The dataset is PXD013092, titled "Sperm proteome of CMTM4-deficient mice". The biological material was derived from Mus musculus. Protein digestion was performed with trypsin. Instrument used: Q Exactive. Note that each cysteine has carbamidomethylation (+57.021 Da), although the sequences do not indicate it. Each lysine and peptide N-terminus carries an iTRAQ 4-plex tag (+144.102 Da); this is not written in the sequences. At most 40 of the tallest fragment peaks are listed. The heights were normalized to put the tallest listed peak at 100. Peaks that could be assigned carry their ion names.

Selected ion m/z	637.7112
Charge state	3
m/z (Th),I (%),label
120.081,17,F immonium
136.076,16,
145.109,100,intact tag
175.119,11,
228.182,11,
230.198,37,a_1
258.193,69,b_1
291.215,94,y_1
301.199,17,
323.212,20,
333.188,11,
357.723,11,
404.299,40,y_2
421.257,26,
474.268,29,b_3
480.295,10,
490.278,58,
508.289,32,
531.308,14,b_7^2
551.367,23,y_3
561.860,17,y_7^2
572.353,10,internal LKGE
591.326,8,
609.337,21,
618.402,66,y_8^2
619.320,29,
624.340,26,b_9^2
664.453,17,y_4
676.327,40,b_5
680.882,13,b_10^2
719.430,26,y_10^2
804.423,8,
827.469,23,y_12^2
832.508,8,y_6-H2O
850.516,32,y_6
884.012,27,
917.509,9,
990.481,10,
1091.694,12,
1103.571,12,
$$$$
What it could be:
1. ITDSDLKGELFIK - 99%
PTMs: only the fixed ones
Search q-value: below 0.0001
Organism: Mus musculus
Measured neutral mass: 1910.112 Da
Residues whose order the peaks leave open: T2-D3, S4-D5, G8-E9